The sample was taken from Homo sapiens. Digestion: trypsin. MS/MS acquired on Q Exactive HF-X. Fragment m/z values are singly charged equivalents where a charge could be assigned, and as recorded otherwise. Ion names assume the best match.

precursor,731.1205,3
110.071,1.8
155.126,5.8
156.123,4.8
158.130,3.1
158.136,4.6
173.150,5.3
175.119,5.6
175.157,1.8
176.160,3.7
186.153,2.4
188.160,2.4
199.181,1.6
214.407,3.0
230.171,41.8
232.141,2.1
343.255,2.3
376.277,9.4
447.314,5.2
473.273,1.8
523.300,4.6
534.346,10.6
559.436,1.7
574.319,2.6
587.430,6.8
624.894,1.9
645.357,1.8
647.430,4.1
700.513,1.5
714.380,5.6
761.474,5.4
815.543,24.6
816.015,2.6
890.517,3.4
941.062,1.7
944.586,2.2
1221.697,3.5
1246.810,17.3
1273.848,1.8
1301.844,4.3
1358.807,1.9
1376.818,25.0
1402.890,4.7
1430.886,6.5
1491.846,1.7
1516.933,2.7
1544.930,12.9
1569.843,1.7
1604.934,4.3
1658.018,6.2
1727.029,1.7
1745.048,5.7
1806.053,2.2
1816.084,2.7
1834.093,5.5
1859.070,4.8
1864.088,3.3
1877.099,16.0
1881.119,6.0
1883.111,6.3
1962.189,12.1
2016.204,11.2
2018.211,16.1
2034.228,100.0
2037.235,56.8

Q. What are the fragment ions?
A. y1 (376.277), y2 (447.314), y3 (534.346), y4 (647.430), y5 (761.474), y6 (890.517), y8 (1376.818), y9 (1491.846), y10 (1604.934), b1 (587.430), b2 (700.513), b3 (815.543), b4 (944.586), b5 (1301.844), b6 (1430.886), b7 (1544.930), b8 (1658.018), b9 (1745.048), b10 (1816.084), y8-18 (1358.807), b9-18 (1727.029), a1 (559.436), a5 (1273.848), a6 (1402.890), a7 (1516.933), whole tag (230.171)

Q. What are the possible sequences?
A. [TMT6plex]-K[TMT6plex]LDEK[TMT6plex]ENLSAK[TMT6plex]
Est. probability: 99%

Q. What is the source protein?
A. SUMO-activating enzyme subunit 2 (UBA2, Q9UBT2), residues 613 to 623.

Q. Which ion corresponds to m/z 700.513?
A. That peak, m/z 700.513, is b2: the first 2 residues (KL), charge 1+.

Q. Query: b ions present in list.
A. b1, b2, b3, b4, b5, b6, b7, b8, b9 and b10.

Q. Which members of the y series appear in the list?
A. y1, y2, y3, y4, y5, y6, y8, y9 and y10.